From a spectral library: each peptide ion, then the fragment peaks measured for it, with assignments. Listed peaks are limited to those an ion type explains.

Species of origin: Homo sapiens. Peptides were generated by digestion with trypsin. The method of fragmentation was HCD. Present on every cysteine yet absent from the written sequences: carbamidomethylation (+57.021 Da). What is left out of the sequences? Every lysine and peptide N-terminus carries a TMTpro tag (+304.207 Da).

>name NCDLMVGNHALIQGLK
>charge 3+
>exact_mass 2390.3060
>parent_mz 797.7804
ion 110.071: 100 imm(H)
ion 305.216: 31 intact tag
ion 451.322: 66 y1
ion 564.405: 9 y2
ion 621.426: 28 y3
ion 673.321: 21 b9²⁺
ion 673.821: 23 b9²⁺ iso1
ion 694.316: 19 b3
ion 708.838: 16 b10²⁺
ion 709.339: 19 b10²⁺ iso1
ion 732.462: 11 y4-NH3
ion 749.488: 18 y4
ion 807.400: 21 b4
ion 862.569: 12 y5
ion 938.440: 24 b5
ion 975.659: 9 y6
ion 1037.510: 15 b6
ion 1094.534: 7 b7
ion 1208.575: 23 b8
Match confidence: firm

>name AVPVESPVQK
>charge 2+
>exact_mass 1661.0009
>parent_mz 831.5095
ion 169.133: 9 internal VP-CO
ion 197.128: 8 internal VP
ion 305.215: 17 intact tag
ion 325.187: 4 internal PVQ
ion 326.170: 6 internal PVE
ion 348.258: 16 a1
ion 376.253: 96 b1
ion 413.203: 8 internal PVES
ion 447.326: 20 a2
ion 451.321: 31 y1
ion 475.321: 100 b2
ion 510.257: 3 internal PVESP
ion 561.368: 3 y2-H2O
ion 562.353: 7 y2-NH3
ion 572.372: 3 b3
ion 579.379: 26 y2
ion 609.323: 4 internal PVESPV
ion 643.446: 5 a4
ion 671.441: 13 b4
ion 678.448: 4 y3
ion 775.500: 53 y4
ion 800.483: 15 b5
ion 859.526: 2 a6
ion 862.533: 28 y5
ion 869.505: 4 b6-H2O
ion 887.515: 13 b6
ion 973.567: 5 y6-H2O
ion 991.574: 13 y6
ion 1083.634: 5 b8
ion 1090.644: 3 y7
ion 1169.686: 4 y8-H2O
ion 1170.679: 4 y8-NH3
ion 1187.694: 50 y8
ion 1211.690: 3 b9
ion 1286.760: 6 y9
Match confidence: firm